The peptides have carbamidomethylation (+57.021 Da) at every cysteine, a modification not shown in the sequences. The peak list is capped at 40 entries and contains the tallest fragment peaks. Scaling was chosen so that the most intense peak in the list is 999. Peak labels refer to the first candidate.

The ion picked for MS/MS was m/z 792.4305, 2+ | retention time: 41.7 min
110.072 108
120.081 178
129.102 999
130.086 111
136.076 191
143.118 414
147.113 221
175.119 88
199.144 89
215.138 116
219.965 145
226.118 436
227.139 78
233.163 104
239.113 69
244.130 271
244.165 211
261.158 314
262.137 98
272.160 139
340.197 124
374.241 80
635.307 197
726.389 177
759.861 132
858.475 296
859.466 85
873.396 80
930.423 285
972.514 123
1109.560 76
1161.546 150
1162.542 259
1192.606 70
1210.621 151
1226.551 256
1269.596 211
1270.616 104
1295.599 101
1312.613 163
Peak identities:
* 147.11 = y1
* 858.48 = y8
* 972.51 = y9
* 261.16 = b2
* 374.24 = b3
* 726.39 = b6
* 1109.56 = b10
* 1210.62 = b11
* 129.10 = y1-H2O
* 130.09 = y1-NH3
* 244.13 = y2-NH3
* 1192.61 = b11-H2O
* 233.16 = a2
* 110.07 = H immonium
* 120.08 = F immonium
Putative peptide: FLITHNPTNATLNK
Conf.: 99%
Alternative assignments: none
Molecular formula: C71H114N20O21
Calculated mass: 1582.8467 Da
Bonds covered: 7 of 13
Measured neutral mass: 1582.846 Da
Order taken from the database: F1-L2, T4-H5, P7-A10, L12-N13

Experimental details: Sample organism: Homo sapiens. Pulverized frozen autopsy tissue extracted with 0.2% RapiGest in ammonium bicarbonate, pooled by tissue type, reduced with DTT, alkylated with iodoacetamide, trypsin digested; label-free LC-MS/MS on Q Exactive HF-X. Recorded for this sample: material: frontal cortex; clinical group: normal. Protein digestion was performed with trypsin. Precursor fragmentation: HCD.